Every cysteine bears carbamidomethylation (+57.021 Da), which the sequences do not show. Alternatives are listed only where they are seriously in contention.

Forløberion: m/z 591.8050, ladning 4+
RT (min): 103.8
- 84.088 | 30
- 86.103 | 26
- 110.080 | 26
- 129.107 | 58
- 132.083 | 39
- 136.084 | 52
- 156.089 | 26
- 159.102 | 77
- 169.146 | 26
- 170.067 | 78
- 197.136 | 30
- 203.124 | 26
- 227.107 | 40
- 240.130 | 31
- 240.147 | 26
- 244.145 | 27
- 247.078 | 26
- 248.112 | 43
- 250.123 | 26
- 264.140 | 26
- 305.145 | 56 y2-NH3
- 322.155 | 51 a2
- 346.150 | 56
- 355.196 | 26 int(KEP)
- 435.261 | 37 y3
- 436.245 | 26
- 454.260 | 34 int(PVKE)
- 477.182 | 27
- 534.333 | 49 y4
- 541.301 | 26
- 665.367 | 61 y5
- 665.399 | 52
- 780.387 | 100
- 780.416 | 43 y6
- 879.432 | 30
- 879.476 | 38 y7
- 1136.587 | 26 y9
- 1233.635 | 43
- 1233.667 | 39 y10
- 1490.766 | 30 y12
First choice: WYGSPSPVKEPEKVDMVIFR
Confidence: fairly confident, 90%
PTMs: none
Calculated monoisotopic mass: 2363.1984 Da
Precursor mass error: -3.2 ppm
Backbone bonds with an ion: 8 of 19
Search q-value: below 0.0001
Neutral mass: 2363.191 Da

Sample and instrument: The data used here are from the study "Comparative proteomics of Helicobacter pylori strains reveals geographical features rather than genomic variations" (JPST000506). Experimental condition: organism: Helicobacter pylori. Protein cleavage by trypsin.